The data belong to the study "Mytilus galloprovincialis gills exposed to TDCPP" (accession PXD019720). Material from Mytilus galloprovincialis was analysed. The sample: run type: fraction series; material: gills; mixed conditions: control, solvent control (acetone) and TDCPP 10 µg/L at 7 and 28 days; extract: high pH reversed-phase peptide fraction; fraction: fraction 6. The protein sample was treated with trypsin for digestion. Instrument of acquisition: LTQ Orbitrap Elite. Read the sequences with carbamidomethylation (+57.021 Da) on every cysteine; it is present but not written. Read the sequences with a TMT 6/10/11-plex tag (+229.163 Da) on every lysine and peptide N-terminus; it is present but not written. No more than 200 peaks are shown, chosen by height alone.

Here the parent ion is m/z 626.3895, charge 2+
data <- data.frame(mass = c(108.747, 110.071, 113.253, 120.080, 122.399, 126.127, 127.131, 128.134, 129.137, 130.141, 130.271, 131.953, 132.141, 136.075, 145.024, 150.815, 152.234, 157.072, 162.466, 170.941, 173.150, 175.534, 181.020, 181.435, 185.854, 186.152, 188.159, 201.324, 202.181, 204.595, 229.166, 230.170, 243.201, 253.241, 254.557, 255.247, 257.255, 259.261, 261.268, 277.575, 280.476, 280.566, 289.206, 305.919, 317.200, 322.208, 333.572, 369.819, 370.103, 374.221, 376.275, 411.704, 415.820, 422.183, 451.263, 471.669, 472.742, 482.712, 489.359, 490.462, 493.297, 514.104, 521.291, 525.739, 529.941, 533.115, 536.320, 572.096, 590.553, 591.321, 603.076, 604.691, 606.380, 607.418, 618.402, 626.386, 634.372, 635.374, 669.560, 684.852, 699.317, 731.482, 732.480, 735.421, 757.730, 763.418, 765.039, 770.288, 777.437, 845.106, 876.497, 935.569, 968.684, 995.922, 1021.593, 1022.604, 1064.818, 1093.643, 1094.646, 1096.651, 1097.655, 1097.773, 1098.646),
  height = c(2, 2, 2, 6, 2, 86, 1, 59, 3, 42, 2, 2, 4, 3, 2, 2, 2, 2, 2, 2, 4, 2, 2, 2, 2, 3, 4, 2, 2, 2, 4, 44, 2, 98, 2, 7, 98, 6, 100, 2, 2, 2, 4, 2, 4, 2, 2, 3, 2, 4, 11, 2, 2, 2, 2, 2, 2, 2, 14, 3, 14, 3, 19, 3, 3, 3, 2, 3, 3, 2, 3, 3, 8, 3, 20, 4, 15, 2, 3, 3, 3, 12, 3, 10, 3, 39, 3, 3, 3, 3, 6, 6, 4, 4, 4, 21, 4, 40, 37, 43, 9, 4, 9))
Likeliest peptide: SGFLELK, secure, 99%
Calculated monoisotopic mass: 1250.7640 Da; Error: +0.3 ppm; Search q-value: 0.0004; From protein: Talin (MGAL_10B081162, A0A8B6F0P5); Protein positions: 260-266; Taxon: Mytilus galloprovincialis; Measured neutral mass: 1250.764 Da; Residues whose order the peaks leave open: none
Peak labels:
120.080: immonium F
126.127: reporter ion
127.131: reporter ion
128.134: reporter ion
129.137: reporter ion
130.141: reporter ion
230.170: tag ion
289.206: a1
317.200: b1
374.221: b2
376.275: y1
489.359: y2
493.297: a3
521.291: b3
606.380: a4
618.402: y3
626.386: parent^2
634.372: b4
635.374: b4+i
731.482: y4
732.480: y4+i
735.421: a5
763.418: b5
876.497: b6
935.569: y6